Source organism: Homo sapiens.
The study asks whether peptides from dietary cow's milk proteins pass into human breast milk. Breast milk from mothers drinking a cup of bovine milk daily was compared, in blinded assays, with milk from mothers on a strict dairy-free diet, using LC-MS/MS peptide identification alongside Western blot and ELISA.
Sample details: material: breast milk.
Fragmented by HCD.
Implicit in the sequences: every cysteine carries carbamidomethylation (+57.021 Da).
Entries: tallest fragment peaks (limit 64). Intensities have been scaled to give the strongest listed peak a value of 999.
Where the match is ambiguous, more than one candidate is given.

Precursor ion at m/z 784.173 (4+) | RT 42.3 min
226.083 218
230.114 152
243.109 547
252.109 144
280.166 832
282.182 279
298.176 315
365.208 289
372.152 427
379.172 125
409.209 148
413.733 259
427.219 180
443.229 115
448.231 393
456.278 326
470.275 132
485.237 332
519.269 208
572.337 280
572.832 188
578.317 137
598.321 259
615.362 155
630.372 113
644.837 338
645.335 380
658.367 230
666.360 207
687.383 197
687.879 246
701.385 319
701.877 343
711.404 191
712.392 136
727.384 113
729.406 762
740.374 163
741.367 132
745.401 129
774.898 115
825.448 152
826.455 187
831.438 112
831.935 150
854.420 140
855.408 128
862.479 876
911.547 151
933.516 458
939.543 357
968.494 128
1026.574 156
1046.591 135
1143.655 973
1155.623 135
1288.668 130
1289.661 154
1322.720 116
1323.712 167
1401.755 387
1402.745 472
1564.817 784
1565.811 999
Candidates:
#1 NQELLLNPTHQIYPVTQ[Deamidated]PLAPVHNPISV [very likely]
PTMs: deamidation on Q17
Monoisotopic mass: 3132.6608 Da
Backbone bonds with an ion: 15 of 27
Protein: Beta-casein (CSN2, P05814)
Position in protein: 199-226
Organism: Homo sapiens
Order not fixed by the main ion series: N1-Q2, P8-Q11, T16-Q17, P18-L19, P21-V22, H23-V28
Peak annotations:
226.083 218 b2-17
230.114 152 none
243.109 547 b2
252.109 144 int(HN)
280.166 832 int(PVT-18)
282.182 279 int(PLA)
298.176 315 int(PVT)
365.208 289 none
372.152 427 b3
379.172 125 none
409.209 148 none
413.733 259 none
427.219 180 int(PVTQ[Deamidated])
443.229 115 none
448.231 393 int(PVHN)
456.278 326 none
470.275 132 none
485.237 332 b4
519.269 208 none
572.337 280 none
572.832 188 none
578.317 137 none
598.321 259 b5
615.362 155 int(PLAPVH)
630.372 113 none
644.837 338 b11^2+
645.335 380 b11^2+ iso1
658.367 230 int(PVHNPI)
666.360 207 y6
687.383 197 y13^2+
687.879 246 y13^2+ iso1
701.385 319 b12^2+
701.877 343 none
711.404 191 b6
712.392 136 none
727.384 113 none
729.406 762 none
740.374 163 int(PTHQIY)
741.367 132 none
745.401 129 none
774.898 115 none
825.448 152 b7
826.455 187 none
831.438 112 b14^2+
831.935 150 b14^2+ iso1
854.420 140 none
855.408 128 none
862.479 876 y8
911.547 151 none
933.516 458 y9
939.543 357 none
968.494 128 none
1026.574 156 none
1046.591 135 none
1143.655 973 y11
1155.623 135 none
1288.668 130 b11
1289.661 154 b11 iso1
1322.720 116 none
1323.712 167 none
1401.755 387 b12
1402.745 472 none
1564.817 784 b13
1565.811 999 b13 iso1